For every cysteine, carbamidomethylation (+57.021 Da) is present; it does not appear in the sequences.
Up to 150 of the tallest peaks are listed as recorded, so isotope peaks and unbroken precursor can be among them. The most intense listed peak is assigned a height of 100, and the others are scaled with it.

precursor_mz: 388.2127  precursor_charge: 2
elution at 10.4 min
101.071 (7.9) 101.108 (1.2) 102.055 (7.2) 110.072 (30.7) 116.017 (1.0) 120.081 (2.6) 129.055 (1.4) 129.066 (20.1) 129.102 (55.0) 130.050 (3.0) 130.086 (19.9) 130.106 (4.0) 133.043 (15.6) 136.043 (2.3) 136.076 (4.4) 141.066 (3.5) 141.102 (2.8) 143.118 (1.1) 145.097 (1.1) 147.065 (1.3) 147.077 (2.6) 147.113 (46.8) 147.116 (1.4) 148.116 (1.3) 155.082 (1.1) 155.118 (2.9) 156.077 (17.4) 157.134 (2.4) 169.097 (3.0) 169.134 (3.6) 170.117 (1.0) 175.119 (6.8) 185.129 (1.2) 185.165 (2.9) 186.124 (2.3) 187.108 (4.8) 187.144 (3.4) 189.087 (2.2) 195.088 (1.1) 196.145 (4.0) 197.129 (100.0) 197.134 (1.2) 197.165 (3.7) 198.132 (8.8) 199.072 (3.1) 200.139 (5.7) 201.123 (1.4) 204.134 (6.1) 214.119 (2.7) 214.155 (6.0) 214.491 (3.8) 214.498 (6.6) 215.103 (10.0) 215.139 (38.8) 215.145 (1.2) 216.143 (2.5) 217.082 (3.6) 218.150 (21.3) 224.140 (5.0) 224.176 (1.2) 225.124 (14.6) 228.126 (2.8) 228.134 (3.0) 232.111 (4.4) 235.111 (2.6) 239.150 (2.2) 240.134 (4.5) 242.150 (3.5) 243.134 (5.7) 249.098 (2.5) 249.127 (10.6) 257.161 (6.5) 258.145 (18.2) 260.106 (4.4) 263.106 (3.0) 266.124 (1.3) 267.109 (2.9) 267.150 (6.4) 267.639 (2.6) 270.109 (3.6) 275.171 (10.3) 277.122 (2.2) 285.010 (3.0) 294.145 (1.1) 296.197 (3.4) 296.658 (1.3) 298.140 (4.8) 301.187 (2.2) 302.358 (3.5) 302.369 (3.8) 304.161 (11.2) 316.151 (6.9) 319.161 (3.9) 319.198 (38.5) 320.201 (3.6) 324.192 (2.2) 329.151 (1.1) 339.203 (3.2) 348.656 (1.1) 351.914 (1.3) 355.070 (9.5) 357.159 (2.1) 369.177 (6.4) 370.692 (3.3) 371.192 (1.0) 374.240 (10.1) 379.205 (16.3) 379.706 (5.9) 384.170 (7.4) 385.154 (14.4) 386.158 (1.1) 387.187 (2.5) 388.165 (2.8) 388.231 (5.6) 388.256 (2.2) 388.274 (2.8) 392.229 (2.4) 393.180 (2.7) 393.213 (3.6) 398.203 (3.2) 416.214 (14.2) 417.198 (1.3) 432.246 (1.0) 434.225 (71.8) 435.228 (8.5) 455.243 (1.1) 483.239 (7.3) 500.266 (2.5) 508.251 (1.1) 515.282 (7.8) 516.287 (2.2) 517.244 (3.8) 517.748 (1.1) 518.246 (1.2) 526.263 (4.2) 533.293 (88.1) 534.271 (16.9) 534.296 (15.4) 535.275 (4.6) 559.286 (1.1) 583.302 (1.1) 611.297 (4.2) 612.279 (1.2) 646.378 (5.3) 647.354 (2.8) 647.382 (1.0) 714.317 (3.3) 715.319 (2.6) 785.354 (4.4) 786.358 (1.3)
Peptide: EIVDTAK
Probability: 0.99
Also possible: none in contention
Modified residues: none
Molecular formula: C33H58N8O13
Monoisotopic mass: 774.4123 Da
Backbone bonds with an ion: 6 of 6
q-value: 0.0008
Protein's organism: Legionella pneumophila
Neutral mass: 774.411 Da
Peak labels: 533.293 y5, 434.225 y4, 129.102 y1-H2O, 147.113 y1, 215.139 a2, 319.198 y3, 218.150 y2, 130.086 y1-NH3, 258.145 y5-H2O++, 379.205 parent-H2O++, 534.296 y5 isotope, 225.124 b2-H2O, 416.214 y4-H2O, 215.103 int. VD, 435.228 y4 isotope, 515.282 y5-H2O, 102.055 a1, 316.151 int. VDT, 267.150 y5++, 379.706 parent-H2O++ isotope, 243.134 b2, 200.139 y2-H2O, 646.378 y6, 187.108 int. VD-CO, 298.140 int. VDT-H2O, 130.106 y1-H2O isotope, 217.082 int. DT, 320.201 y3 isotope, 199.072 int. DT-H2O, 387.187 int. VDTA, 216.143 a2 isotope, 189.087 int. DT-CO, 516.287 y5-H2O isotope, 301.187 y3-H2O, 324.192 b3-H2O, 201.123 y2-NH3, 148.116 y1 isotope, 417.198 y4-NH3, 101.108 imm. K, 647.382 y6 isotope

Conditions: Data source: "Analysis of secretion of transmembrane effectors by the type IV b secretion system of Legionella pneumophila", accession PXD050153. Organism: Legionella pneumophila. Proteolytic enzyme: trypsin. Tandem mass spectra were obtained on Q Exactive by means of HCD fragmentation.